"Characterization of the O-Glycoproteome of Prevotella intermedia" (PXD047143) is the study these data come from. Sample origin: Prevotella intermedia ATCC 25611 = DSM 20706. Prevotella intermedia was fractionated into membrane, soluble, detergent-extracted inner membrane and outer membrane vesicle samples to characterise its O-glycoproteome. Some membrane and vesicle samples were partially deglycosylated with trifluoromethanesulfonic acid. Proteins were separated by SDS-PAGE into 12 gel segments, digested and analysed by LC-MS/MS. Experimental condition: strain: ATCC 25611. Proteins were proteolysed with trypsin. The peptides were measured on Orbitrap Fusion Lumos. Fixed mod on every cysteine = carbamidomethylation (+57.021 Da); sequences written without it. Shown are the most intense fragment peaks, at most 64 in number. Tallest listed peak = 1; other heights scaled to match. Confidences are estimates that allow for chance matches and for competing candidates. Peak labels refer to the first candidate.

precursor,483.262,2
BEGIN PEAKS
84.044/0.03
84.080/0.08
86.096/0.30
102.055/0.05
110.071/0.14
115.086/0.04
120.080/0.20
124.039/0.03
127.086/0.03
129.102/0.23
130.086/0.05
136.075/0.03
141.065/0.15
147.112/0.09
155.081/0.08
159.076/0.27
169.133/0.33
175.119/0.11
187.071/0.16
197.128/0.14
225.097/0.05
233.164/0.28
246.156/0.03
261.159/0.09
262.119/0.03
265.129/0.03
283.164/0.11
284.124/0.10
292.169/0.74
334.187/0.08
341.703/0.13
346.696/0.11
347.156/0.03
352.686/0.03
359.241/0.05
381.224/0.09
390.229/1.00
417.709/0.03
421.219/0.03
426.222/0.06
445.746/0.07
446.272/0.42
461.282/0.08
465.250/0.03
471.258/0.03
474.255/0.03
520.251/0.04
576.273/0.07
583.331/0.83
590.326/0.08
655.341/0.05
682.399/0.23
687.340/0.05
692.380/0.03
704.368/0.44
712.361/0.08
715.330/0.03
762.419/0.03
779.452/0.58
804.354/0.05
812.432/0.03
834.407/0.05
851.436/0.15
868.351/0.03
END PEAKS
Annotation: {"175.119": "y1 +R", "246.156": "y2 +A", "359.241": "y3 +I", "446.272": "y4 +S", "583.331": "y5 +H", "292.169": "y5(2+)", "682.399": "y6 +V", "341.703": "y6(2+)", "779.452": "y7 +P", "390.229": "y7(2+)", "187.071": "b2 +GE", "284.124": "b3 +P", "520.251": "b5 +VH", "283.164": "y5-H2O(2+)", "762.419": "y7-NH3", "381.224": "y7-H2O(2+)", "445.746": "y8-H2O(2+)", "159.076": "a2", "474.255": "precursor-H2O(2+)", "169.133": "int PV-CO", "197.128": "int PV", "225.097": "int HS", "334.187": "int PVH", "421.219": "int PVHS", "84.044": "imm. E-H2O", "86.096": "imm. L/I", "102.055": "imm. E", "110.071": "imm. H"}
Candidate: GEPVHSIAR - near certain, 99%
Chemical formula: C41H68N14O13; Calculated monoisotopic mass: 964.5090 Da; Share of listed intensity explained: 67%; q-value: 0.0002; Measured neutral mass: 964.509 Da; Termini: one end was not made by the enzyme